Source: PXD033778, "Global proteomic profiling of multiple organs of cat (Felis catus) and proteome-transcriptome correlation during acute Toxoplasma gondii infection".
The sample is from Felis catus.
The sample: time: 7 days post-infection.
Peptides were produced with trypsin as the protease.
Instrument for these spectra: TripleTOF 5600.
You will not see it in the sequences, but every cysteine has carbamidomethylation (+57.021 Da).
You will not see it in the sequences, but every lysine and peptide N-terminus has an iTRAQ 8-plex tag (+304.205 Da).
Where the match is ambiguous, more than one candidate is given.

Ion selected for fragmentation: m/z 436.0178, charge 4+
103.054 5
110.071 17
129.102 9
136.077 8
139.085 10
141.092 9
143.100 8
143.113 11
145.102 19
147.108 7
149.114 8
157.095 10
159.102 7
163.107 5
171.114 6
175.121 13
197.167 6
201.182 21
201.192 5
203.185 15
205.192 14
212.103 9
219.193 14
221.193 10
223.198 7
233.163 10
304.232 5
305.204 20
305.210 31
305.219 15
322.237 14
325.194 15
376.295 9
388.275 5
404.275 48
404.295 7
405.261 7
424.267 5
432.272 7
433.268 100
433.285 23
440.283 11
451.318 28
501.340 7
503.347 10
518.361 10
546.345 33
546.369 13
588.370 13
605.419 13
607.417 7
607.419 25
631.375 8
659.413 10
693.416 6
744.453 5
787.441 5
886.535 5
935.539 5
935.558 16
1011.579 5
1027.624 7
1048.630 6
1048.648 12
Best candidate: QIFLGGVDKR (confidence 99%)
Calculated mass: 1740.0508 Da | Mass error: -5.0 ppm | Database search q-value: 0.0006 | Species: Felis catus | Precursor neutral mass: 1740.042 Da | Order taken from the database: G5-D8
Labelled peaks:
- 433.268: b1+
- 546.345: b2+
- 607.419: y2+
- 935.558: y6+
- 175.121: y1+
- 1048.648: y7+
- 518.361: a2+
- 693.416: b3+